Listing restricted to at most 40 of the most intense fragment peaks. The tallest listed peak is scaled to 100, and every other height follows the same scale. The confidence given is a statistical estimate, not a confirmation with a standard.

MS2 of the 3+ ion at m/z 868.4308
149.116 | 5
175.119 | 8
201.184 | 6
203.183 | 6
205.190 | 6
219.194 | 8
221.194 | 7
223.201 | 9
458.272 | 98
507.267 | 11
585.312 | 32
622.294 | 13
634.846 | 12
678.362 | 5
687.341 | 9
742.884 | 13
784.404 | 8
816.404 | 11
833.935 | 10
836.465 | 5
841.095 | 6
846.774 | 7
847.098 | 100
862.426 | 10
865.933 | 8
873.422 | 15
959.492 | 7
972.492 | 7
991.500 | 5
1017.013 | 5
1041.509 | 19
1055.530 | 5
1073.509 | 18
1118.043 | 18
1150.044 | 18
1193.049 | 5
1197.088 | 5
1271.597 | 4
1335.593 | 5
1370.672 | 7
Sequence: (itraq8)-SDDK(itraq8)DVSEM(ox)VWNDPVSR (99%)
Formula: C96[13C]14H175N29[15N]2O39S | Theoretical neutral mass: 2602.2795 Da | Bond coverage: 11 of 16 | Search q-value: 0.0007 | Protein: Pyridine nucleotide-disulfide oxidoreductase domain-containing protein 1 (PTTT1_LOCUS9729, A0A8J9TG59) | Observed mass: 2602.271 Da
Annotated peaks: 175.119 y1+; 458.272 y4+; 687.341 y6+; 873.422 y7+; 972.492 y8+; 1335.593 y11+; 991.500 y14++; 507.267 b2+; 622.294 b3+; 585.312 b5++; 634.846 b6++; 678.362 b7++; 742.884 b8++; 816.404 b9++; 865.933 b10++; 1073.509 b13++; 1271.597 y11-CH4SO+; 1370.672 y12-CH4SO+; 959.492 y14-CH4SO++; 847.098 parent-CH4SO+++; 862.426 parent-H2O+++

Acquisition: Sample source (organism): Phaeodactylum tricornutum. Sample conditions: material: cells. Cleavage enzyme: trypsin. The mass spectrometer used for acquisition was LTQ Orbitrap Velos.